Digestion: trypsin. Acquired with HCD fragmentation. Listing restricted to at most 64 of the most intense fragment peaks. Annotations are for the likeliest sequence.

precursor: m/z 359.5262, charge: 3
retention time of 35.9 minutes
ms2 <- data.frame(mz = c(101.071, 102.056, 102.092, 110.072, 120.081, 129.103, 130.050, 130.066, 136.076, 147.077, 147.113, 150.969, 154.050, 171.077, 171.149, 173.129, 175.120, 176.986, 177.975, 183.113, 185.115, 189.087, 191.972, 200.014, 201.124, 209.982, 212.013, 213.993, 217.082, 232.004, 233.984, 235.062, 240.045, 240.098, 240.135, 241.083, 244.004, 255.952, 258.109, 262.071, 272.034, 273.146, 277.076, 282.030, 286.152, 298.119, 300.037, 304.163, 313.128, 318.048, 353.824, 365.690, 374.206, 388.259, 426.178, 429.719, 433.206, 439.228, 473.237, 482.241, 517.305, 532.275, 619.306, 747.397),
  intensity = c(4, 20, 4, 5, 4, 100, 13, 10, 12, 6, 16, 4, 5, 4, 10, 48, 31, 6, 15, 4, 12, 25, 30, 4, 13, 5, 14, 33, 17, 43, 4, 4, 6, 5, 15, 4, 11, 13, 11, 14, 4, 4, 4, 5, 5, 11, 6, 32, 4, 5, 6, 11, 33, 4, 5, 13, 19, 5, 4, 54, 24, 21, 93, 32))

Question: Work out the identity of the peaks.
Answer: 102.056 = imm E, 173.129 = a2+, 175.120 = y1+, 183.113 = b2-H2O+, 189.087 = SE-CO internal, 201.124 = b2+, 217.082 = SE internal, 286.152 = y2-H2O+, 304.163 = y2+, 365.690 = y6-NH3++, 374.206 = y6++, 429.719 = y7-H2O++, 433.206 = y3+, 473.237 = y8-H2O++, 482.241 = y8++, 532.275 = y4+, 619.306 = y5+, 747.397 = y6+

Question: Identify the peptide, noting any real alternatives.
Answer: LSEKSVEER [99%]

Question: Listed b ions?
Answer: b2.

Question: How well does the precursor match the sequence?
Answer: With a calculated m/z of 359.5243, the error comes to +5.4 ppm.

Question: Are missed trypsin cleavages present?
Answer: It contains 1, located after K4.